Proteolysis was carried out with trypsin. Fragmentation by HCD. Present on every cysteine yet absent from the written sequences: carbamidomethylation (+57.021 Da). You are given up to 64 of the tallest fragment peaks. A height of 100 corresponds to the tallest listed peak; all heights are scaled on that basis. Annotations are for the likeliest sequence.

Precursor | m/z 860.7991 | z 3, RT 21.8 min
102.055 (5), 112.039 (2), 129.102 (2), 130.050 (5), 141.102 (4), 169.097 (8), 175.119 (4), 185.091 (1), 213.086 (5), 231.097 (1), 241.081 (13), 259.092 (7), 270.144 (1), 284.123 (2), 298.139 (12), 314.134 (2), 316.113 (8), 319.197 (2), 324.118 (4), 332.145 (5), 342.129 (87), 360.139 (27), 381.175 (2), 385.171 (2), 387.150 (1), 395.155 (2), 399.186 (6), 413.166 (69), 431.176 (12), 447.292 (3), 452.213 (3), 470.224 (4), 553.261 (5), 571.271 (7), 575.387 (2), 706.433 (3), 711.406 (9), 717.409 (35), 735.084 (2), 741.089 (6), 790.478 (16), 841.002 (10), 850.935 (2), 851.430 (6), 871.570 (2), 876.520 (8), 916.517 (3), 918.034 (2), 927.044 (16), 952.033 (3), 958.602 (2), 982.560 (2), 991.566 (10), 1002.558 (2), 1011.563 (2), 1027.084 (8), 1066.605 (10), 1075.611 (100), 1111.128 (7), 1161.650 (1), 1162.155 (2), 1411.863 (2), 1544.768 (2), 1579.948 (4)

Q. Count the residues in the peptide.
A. Number of residues: 25.

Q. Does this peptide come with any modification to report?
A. Yes. To report: acetylation on the N-terminus.

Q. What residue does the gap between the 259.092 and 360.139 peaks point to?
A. The separation is 101.047, consistent with threonine (T) at residue mass 101.048.

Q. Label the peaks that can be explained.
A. 102.06 = a1, 129.10 = y1-H2O, 130.05 = b1, 141.10 = int(AP-CO), 169.10 = int(AP), 185.09 = int(SP), 231.10 = a2, 241.08 = b2-H2O, 259.09 = b2, 270.14 = int(TAP), 298.14 = int(PAE), 319.20 = y3, 332.15 = a3, 342.13 = b3-H2O, 360.14 = b3, 399.19 = int(ETAP), 413.17 = b4-H2O, 431.18 = b4, 447.29 = y4, 470.22 = int(PAETA), 571.27 = int(PAETAT), 575.39 = y5, 706.43 = y13^2, 741.09 = y22^3, 790.48 = y15^2, 841.00 = y16^2, 871.57 = y8, 876.52 = y17^2, 918.03 = y18-H2O^2, 927.04 = y18^2, 958.60 = y9, 982.56 = y19-H2O^2, 991.57 = y19^2, 1027.08 = y20^2, 1066.61 = y21-H2O^2, 1075.61 = y21^2, 1111.13 = y22^2, 1161.65 = y23^2, 1162.16 = y23^2 iso1, 1411.86 = y13, 1579.95 = y15

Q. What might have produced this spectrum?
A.
* [Acetyl]-SETAPAETATPAPVEKSPAKKKATK (very strong, 99%)